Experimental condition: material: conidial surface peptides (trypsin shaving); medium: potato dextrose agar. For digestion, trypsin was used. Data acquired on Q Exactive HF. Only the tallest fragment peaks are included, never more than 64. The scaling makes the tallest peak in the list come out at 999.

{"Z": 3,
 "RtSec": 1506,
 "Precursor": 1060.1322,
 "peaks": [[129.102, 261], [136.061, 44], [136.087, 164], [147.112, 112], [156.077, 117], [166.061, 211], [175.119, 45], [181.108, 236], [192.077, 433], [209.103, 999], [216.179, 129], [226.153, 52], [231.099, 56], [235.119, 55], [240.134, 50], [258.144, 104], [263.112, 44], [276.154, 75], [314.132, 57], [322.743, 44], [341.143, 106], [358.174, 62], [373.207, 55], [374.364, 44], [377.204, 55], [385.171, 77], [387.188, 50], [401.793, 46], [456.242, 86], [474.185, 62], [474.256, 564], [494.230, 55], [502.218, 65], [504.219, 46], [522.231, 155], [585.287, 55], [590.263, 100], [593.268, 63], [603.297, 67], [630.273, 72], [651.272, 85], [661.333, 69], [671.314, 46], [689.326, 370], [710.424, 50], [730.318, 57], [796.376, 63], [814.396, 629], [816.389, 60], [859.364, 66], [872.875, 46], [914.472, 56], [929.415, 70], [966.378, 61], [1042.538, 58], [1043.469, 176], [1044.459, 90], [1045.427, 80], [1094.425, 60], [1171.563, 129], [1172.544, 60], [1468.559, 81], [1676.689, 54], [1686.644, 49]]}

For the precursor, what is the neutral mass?
Taking the proton mass 1.00728 off the m/z and then multiplying by 3 gives 3177.375 Da.

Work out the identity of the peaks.
147.112 -> y1 | 276.154 -> y2 | 377.204 -> y3 | 474.256 -> y4 | 603.297 -> y5 | 814.396 -> y7 | 929.415 -> y8 | 1043.469 -> y9 | 1171.563 -> y10 | 209.103 -> b2 | 522.231 -> b5 | 593.268 -> b6 | 730.318 -> b7 | 859.364 -> b8 | 1045.427 -> b10 | 1676.689 -> b16 | 129.102 -> y1-H2O | 258.144 -> y2-H2O | 456.242 -> y4-H2O | 585.287 -> y5-H2O | 796.376 -> y7-H2O | 504.219 -> b5-H2O | 181.108 -> a2 | 231.099 -> internal TE | 235.119 -> internal HP | 314.132 -> internal PSE | 341.143 -> internal PNE | 358.174 -> internal KND | 385.171 -> internal PSEA | 651.272 -> internal PSEAHE

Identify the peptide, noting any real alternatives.
AHPSEAHEGEEQTSADAM(ox)IKNDPNEPTEK
ID confidence: 0.99

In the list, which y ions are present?
y1, y2, y3, y4, y5, y7, y8, y9 and y10.

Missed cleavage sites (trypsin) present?
It contains 1, located after K20.

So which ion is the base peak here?
The peak at m/z 209.103 is the ion b2, which here means the first 2 residues (AH), charge 1+.